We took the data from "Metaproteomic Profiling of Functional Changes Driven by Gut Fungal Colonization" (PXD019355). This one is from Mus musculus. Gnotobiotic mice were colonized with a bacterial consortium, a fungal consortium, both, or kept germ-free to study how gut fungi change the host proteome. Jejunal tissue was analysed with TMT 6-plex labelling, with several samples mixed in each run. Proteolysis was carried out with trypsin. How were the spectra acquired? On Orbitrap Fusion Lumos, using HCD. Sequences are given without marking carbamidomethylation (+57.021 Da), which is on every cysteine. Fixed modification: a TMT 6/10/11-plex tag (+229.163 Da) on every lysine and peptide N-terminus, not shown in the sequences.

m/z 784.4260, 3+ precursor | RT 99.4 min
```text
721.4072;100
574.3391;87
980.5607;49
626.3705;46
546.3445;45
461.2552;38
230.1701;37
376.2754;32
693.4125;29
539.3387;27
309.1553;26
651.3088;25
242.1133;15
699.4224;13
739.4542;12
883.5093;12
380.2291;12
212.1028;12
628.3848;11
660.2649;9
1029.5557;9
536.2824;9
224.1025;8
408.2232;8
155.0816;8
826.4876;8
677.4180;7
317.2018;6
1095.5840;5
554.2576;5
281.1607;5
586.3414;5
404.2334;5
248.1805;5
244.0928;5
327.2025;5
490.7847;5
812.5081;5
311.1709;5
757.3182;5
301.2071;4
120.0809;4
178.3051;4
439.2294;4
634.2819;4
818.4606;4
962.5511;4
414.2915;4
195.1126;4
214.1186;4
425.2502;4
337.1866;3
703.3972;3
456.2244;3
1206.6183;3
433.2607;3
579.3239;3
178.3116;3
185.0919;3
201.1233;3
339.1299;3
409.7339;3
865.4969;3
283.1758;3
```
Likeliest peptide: SSGIFPPNVQDPGSLSYK
P(correct): 99%
Chemical formula: C101[13C]8H169N23[15N]2O32
Monoisotopic mass: 2350.2575 Da
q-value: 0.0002
From protein: Lactase/phlorizin hydrolase (Lct, F8VPT3)
Position in protein: 1078-1095
Taxon: Mus musculus
Neutral mass: 2350.256 Da
Specificity: one end was not made by the enzyme
Annotated peaks:
```text
721.4072;100 b_5
574.3391;87 b_4
980.5607;49 y_7
626.3705;46 y_3
546.3445;45 a_4
461.2552;38 b_3
230.1701;37 tag ion
376.2754;32 y_1
693.4125;29 a_5
539.3387;27 y_2
309.1553;26 int(PPN)
651.3088;25 int(PPNVQD)
242.1133;15 int(PGS)
699.4224;13 unassigned
739.4542;12 y_4
883.5093;12 y_6
380.2291;12 unassigned
212.1028;12 int(PN)
628.3848;11 unassigned
660.2649;9 unassigned
1029.5557;9 b_8
536.2824;9 int(PPNVQ)
224.1025;8 int(PGS-H2O)
408.2232;8 int(PPNV)
155.0816;8 int(PG)
826.4876;8 y_5
677.4180;7 unassigned
317.2018;6 b_1
1095.5840;5 y_8
554.2576;5 int(PNVQD)
281.1607;5 unassigned
586.3414;5 unassigned
404.2334;5 b_2
248.1805;5 unassigned
244.0928;5 int(QD)
327.2025;5 unassigned
490.7847;5 y_7++
812.5081;5 unassigned
311.1709;5 int(PNV)
757.3182;5 unassigned
301.2071;4 unassigned
120.0809;4 imm F
178.3051;4 unassigned
439.2294;4 int(PNVQ)
634.2819;4 unassigned
818.4606;4 b_6
962.5511;4 y_7-H2O
414.2915;4 unassigned
195.1126;4 int(PP)
214.1186;4 int(NV)
425.2502;4 unassigned
337.1866;3 unassigned
703.3972;3 b_5-H2O
456.2244;3 int(FPPN)
1206.6183;3 y_9-NH3
433.2607;3 a_3
579.3239;3 unassigned
178.3116;3 unassigned
185.0919;3 unassigned
201.1233;3 int(SL)
339.1299;3 unassigned
409.7339;3 unassigned
865.4969;3 y_6-H2O
283.1758;3 unassigned
```